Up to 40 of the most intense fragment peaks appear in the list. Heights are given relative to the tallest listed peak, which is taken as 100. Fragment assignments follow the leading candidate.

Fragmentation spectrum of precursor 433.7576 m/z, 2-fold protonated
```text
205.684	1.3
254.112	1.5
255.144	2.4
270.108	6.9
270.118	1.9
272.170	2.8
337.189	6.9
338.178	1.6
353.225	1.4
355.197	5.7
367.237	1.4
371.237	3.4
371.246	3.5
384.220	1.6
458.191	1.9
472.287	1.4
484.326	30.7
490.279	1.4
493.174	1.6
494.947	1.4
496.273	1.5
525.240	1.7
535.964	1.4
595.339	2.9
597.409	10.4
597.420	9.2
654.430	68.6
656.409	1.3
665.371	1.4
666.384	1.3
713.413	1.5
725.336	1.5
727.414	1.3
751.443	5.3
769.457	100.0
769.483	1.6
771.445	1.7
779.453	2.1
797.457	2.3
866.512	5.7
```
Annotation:
272.170  y2 +PR
371.237  y3 +V
484.326  y4 +L
597.409  y5 +L
654.430  y6 +G
769.457  y7 +D
270.108  b3 +PDG
496.273  b5 +LL
595.339  b6 +V
255.144  y2-17
751.443  y7-18
866.512  precursor
Top hit: PDGLLVPR
Chance of being right: 0.99
Other contenders: none found
Modifications: none
Chemical formula: C39H67N11O11
Calculated mass: 865.5022 Da
Explained intensity: 79%
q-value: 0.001
Measured neutral mass: 865.501 Da
Order not fixed by the main ion series: P7-R8

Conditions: The sample material stems from Chryseobacterium nematophagum. The sample: material: culture supernatant (secreted proteins); time: overnight culture; extract: TCA precipitation. Enzyme: trypsin. The mass spectrometer used for acquisition was timsTOF HT.